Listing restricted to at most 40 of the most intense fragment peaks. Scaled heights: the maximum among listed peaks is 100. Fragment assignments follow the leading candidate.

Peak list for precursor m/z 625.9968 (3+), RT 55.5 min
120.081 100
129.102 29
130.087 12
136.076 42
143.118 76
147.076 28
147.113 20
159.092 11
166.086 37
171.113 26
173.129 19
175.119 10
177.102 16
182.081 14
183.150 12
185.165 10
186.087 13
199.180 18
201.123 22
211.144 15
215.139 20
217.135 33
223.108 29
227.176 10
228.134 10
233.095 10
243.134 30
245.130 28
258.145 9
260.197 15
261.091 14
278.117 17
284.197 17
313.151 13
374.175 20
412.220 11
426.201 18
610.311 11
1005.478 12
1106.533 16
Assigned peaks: {"y1 +K": 147.113, "y9": 1005.478, "y10 +T": 1106.533, "y11^2 +L": 610.311, "b2 +GI": 171.113, "b3 +I": 284.197, "y1-H2O": 129.102, "y1-NH3": 130.087, "y2-H2O": 258.145, "a2": 143.118, "internal IEM": 374.175}
Candidates:
#1 GIIEMLLTSDNKDGLEK 90%
Calculated mass: 1874.9659 Da
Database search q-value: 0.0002
Taxon: Mus musculus
Order taken from the database: G1-I2, E4-L6, S9-E16

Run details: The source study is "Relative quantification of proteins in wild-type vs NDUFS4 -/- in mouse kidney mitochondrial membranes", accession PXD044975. organism=Mus musculus. Experimental condition: material: kidney mitochondrial membranes; genotype: Ndufs4 knockout (-/-); health: Leigh syndrome model; time: age 4-5 weeks. Digestion enzyme: trypsin. MS2 spectra: HCD, acquired on Q Exactive HF.